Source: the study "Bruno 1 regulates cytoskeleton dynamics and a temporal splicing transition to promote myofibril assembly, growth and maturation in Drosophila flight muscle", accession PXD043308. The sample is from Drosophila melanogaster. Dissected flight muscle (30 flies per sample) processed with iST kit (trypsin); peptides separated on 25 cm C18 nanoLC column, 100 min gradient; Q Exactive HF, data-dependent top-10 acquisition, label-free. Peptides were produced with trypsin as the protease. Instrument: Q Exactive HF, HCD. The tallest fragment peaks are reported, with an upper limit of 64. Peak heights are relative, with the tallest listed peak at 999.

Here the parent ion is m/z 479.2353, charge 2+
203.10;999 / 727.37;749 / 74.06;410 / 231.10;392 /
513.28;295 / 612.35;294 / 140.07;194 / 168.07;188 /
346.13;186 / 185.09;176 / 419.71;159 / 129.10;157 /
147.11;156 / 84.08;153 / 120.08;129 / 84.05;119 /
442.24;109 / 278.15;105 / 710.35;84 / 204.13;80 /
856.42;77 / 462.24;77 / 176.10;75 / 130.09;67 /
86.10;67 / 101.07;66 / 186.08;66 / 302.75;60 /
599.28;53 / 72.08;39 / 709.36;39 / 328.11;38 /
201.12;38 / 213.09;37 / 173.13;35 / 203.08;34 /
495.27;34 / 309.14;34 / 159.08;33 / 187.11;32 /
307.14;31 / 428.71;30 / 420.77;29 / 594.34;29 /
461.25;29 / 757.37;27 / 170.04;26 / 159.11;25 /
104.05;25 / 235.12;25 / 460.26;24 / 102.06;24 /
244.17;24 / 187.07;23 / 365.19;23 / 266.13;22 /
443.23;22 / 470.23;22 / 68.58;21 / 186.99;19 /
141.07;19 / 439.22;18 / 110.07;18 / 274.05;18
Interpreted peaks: 203.10: a2 | 727.37: y6 | 74.06: a1 | 231.10: b2 | 513.28: y4 | 612.35: y5 | 346.13: b3 | 419.71: y7-H2O++ | 129.10: y1-H2O | 147.11: y1 | 84.08: imm(K-NH3) | 84.05: imm(E-H2O) | 442.24: y3 | 710.35: y6-NH3 | 856.42: y7 | 130.09: y1-NH3 | 72.08: imm(V) | 328.11: b3-H2O | 213.09: b2-H2O | 495.27: y4-H2O | 428.71: y7++ | 594.34: y5-H2O | 102.06: imm(E) | 365.19: internal VAH[Carbamidomethyl] | 266.13: internal AH[Carbamidomethyl] | 470.23: p-H2O++ | 110.07: imm(H)
Peptide call: TEDVAH[Carbamidomethyl]TK
Confidence in the match: 70%